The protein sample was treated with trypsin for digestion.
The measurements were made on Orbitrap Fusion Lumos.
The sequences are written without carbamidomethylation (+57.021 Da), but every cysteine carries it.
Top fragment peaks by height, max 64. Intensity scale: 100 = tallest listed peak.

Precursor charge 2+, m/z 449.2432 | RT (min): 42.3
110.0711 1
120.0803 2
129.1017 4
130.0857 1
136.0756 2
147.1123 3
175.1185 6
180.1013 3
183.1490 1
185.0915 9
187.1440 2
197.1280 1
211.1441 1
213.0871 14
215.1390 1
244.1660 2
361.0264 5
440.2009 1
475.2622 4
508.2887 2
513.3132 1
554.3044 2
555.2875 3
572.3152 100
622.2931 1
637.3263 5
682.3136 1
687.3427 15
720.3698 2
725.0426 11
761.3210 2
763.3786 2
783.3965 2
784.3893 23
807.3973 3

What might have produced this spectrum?
IPDPSNVR (0.99)

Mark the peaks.
572.3152 is y5; 784.3893 is y7; 687.3427 is y6; 213.0871 is int(PD); 185.0915 is int(PS); 175.1185 is y1; 475.2622 is y4; 555.2875 is y5-NH3; 554.3044 is y5-H2O; 183.1490 is a2; 211.1441 is b2

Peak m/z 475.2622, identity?
m/z 475.2622 is labelled y4, which refers to the last 4 residues (SNVR), charge 1+.

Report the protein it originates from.
oxaloacetate tautomerase (g.17710, A0A1B6FZW4, Cuerna arida), residues 147 to 154.